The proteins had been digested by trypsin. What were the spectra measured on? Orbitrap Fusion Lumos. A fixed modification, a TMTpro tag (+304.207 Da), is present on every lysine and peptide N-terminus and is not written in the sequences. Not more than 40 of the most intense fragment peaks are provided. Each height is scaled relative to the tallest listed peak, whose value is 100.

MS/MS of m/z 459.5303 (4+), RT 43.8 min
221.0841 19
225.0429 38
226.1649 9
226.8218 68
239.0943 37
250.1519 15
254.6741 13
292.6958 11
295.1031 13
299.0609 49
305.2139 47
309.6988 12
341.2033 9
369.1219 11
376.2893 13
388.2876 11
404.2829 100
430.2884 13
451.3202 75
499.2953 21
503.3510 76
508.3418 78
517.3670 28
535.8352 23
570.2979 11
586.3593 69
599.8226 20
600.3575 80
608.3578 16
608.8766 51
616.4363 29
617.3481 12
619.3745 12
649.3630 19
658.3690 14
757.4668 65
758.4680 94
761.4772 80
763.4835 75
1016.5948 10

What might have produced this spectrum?
VVVTRPGGEQGK (secure, 99%)

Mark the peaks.
| m/z | ion |
|---|---|
| 404.28 | b1 |
| 600.36 | b9(2+) |
| 508.34 | y2 |
| 503.35 | b2 |
| 451.32 | y1 |
| 305.21 | intact tag |
| 535.84 | b8(2+) |
| 658.37 | y10-NH3(2+) |
| 376.29 | a1 |
| 254.67 | y2(2+) |
| 430.29 | b5(2+) |
| 617.35 | y9(2+) |
| 619.37 | y3-NH3 |
| 226.16 | y1(2+) |

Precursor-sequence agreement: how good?
The theoretical m/z is 459.5303, which gives an error of 0.0 ppm.